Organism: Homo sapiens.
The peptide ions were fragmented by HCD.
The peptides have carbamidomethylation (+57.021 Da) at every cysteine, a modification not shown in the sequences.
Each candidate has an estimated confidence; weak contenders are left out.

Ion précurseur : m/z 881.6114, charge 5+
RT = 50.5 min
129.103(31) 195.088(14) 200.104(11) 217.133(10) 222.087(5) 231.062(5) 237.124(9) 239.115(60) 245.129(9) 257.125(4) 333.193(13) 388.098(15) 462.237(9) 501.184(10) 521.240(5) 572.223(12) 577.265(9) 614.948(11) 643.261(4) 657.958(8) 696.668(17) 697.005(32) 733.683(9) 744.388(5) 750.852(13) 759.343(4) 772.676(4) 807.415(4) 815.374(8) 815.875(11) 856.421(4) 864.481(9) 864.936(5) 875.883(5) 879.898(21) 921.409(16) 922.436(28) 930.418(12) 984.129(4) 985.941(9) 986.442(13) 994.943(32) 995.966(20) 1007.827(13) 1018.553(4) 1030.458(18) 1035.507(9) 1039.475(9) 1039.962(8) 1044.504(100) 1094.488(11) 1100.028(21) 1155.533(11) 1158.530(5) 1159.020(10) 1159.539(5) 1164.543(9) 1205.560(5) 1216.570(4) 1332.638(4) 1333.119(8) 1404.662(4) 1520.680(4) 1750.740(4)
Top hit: THPFFEPFRDPEEETEAQQPFDDSLEHEKLTVDEWK selected as M+1
Match confidence: probable, 90%
Share of listed intensity explained: 73%
Bonds covered: 18 of 35
Protein match: Mitogen-activated protein kinase 13 (MAPK13, O15264)
Organism: Homo sapiens
Order taken from the database: T1-H2, P3-E6, P7-E12, S24-E28, K29-V32, W35-K36
Explained peaks:
129.103(31)[y1-H2O] 195.088(14)[none] 200.104(11)[internal-AQ] 217.133(10)[internal-PF-CO] 222.087(5)[none] 231.062(5)[internal-DD] 237.124(9)[none] 239.115(60)[b2] 245.129(9)[internal-PF] 257.125(4)[internal-QQ] 333.193(13)[y2] 388.098(15)[none] 462.237(9)[y3] 501.184(10)[none] 521.240(5)[internal-PFFE] 572.223(12)[none] 577.265(9)[y4] 614.948(11)[none] 643.261(4)[none] 657.958(8)[none] 696.668(17)[y17+++] 697.005(32)[y17+++ M+1] 733.683(9)[none] 744.388(5)[none] 750.852(13)[b12++] 759.343(4)[b6] 772.676(4)[b19+++] 807.415(4)[y13++] 815.374(8)[b13++] 815.875(11)[b13++ M+1] 856.421(4)[y14-NH3++] 864.481(9)[none] 864.936(5)[y14++] 875.883(5)[none] 879.898(21)[b14++] 921.409(16)[b15-H2O++] 922.436(28)[y15++] 930.418(12)[b15++] 984.129(4)[none] 985.941(9)[b16-H2O++] 986.442(13)[b16-NH3++] 994.943(32)[b16++] 995.966(20)[y16++] 1007.827(13)[none] 1018.553(4)[y8] 1030.458(18)[b17++] 1035.507(9)[y17-H2O++] 1039.475(9)[none] 1039.962(8)[none] 1044.504(100)[y17++] 1094.488(11)[b18++] 1100.028(21)[y18-NH3++] 1155.533(11)[none] 1158.530(5)[b19++] 1159.020(10)[none] 1159.539(5)[none] 1164.543(9)[none] 1205.560(5)[none] 1216.570(4)[none] 1332.638(4)[none] 1333.119(8)[none] 1404.662(4)[none] 1520.680(4)[none] 1750.740(4)[none]